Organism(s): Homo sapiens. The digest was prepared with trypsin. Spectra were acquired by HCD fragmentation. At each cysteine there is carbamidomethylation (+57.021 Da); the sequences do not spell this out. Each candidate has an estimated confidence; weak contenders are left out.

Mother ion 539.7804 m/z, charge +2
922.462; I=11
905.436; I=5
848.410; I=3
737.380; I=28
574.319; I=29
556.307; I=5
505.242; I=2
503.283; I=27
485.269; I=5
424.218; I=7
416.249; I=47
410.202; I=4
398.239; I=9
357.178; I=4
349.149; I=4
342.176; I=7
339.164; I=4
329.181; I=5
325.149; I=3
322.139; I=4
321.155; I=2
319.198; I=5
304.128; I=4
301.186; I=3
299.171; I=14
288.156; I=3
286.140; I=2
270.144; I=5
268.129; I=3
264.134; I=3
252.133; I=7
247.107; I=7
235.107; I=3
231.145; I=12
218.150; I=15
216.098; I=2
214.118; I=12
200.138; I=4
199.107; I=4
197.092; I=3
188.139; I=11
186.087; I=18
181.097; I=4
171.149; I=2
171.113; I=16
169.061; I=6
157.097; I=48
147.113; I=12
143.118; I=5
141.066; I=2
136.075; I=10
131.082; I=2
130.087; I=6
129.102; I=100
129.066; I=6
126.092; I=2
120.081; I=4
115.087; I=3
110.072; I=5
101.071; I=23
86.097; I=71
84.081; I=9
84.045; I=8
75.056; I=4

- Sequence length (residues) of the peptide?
  Residue count: 10.

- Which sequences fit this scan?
  [Carbamyl]-LGQYASPTAK
Confidence: 99%

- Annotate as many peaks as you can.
  147.113 y1
218.150 y2
319.198 y3
416.249 y4
503.283 y5
574.319 y6
737.380 y7
922.462 y9
157.097 b1
214.118 b2
342.176 b3
505.242 b4
130.087 y1-NH3
200.138 y2-H2O
301.186 y3-H2O
398.239 y4-H2O
485.269 y5-H2O
556.307 y6-H2O
848.410 y8-NH3
424.218 y8-H2O 2+
905.436 y9-NH3
325.149 b3-NH3
129.102 a1
171.113 internal-PT-CO
181.097 internal-PT-H2O
186.087 internal-GQ
199.107 internal-PT
235.107 internal-YA
252.133 internal-PTA-H2O
268.129 internal-SPT-H2O
270.144 internal-PTA
286.140 internal-SPT
304.128 internal-YAS-H2O
322.139 internal-YAS
349.149 internal-GQY
357.178 internal-ASPT
84.045 immonium Q-NH3
84.081 immonium K-NH3
86.097 immonium L/I
101.071 immonium Q
136.075 immonium Y

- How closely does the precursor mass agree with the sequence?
  Computed m/z 539.7800, giving +0.7 ppm error.